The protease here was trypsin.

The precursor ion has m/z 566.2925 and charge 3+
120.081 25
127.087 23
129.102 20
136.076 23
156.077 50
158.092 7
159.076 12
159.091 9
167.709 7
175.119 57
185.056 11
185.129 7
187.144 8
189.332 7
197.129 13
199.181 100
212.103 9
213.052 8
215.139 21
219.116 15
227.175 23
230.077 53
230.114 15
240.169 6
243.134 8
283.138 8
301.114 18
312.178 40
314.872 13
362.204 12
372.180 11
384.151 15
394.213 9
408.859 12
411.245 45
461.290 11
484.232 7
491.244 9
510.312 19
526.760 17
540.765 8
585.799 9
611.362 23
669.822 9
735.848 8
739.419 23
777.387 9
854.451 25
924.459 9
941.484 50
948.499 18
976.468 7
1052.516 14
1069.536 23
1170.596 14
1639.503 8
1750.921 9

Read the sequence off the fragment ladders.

The precursor m/z of 566.2925 at charge 3+ translates to a neutral mass of 1695.856 Da.

Start at 19.018 (water plus a proton) and follow the y series from the C-terminus:
y1 175.119: +156.101 = R
y2 312.178: +137.059 = H
y3 411.245: +99.067 = V
y4 510.312: +99.067 = V
y5 611.362: +101.050 = T
y6 739.419: +128.057 = Q
y7 854.451: +115.032 = D
y8 941.484: +87.033 = S
y9 1069.536: +128.052 = Q
y10 1170.596: +101.060 = T
From: last y ion; to: whole peptide (MH+); difference: 526.27 = residues not identified by this step

These singly charged ions give only part of the sequence: [526.27 Da]TQSDQTVVHR.

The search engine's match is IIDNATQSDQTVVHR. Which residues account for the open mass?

Gap 526.27 -> IIDNA (526.275)
Peptide mass: 1695.854 Da (calculated).

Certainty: near certain
Peak assignments: a2+ = 199.181, y1+ = 175.119, int DN = 230.077, y8+ = 941.484, y3+ = 411.245, y2+ = 312.178, y7+ = 854.451, y5+ = 611.362, b2+ = 227.175, y6+ = 739.419, y9+ = 1069.536, y4+ = 510.312, int DNA = 301.114, y9-NH3++ = 526.760, int TQ = 230.114, y10+ = 1170.596, y9-NH3+ = 1052.516, int TQ-H2O = 212.103, y10++ = 585.799, y12-NH3++ = 669.822, y8-NH3+ = 924.459, y13++ = 735.848, y1-NH3+ = 158.092